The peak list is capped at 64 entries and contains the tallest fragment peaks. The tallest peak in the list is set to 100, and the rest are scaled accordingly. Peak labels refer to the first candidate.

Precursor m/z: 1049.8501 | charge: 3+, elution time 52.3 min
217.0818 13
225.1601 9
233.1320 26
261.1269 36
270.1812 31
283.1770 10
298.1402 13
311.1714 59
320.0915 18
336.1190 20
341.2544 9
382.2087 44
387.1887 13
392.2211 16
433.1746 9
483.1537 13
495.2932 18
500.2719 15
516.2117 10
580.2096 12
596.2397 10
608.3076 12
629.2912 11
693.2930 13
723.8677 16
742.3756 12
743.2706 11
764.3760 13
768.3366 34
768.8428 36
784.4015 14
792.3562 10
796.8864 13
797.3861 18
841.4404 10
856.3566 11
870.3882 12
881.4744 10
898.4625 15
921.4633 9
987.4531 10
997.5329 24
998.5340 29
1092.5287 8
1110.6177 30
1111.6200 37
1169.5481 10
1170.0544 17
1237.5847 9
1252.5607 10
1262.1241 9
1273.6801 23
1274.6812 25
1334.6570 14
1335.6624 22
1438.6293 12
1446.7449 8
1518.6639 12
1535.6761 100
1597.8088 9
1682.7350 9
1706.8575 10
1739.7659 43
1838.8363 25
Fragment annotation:
y6	784.4015
y7	921.4633
y10	1252.5607
y12	1438.6293
y13	1535.6761
y13²⁺	768.3366
y14	1682.7350
y15	1739.7659
y15²⁺	870.3882
y16	1838.8363
y21²⁺	1169.5481
b2	217.0818
y13-NH3	1518.6639
b3-H2O	298.1402
b6-H2O	608.3076
internal IVG	270.1812
internal VPN	311.1714
internal PNVA	382.2087
internal IGTD	387.1887
internal PNVAI	495.2932
y13²⁺ isotope	768.8428
y21²⁺ isotope	1170.0544
Likeliest peptide: ESVPNVAIGTDLIVGFPGESDEHFQNTFK
Confidence: good
Other possibilities: -
Chemical formula: C141H211N35O47 | Calculated monoisotopic mass: 3146.5197 Da | Error: +2.8 ppm | Share of listed intensity explained: 46% | Backbone bonds with an ion: 10 of 28 | Residues the ladder does not order: E1-S2, V3-I8, G9-I13, G18-E19, S20-E22, F24-K29

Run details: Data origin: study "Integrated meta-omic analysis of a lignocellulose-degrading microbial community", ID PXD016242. The sample: organism: SEM1b microbial consortium (Ruminiclostridium thermocellum, Coprothermobacter proteolyticus, Methanothermobacter thermautotrophicus and others); material: cells from culture; medium: spruce cellulose medium; time: 38 h. The peptides result from digestion with trypsin. Recorded with HCD fragmentation (instrument: Q Exactive).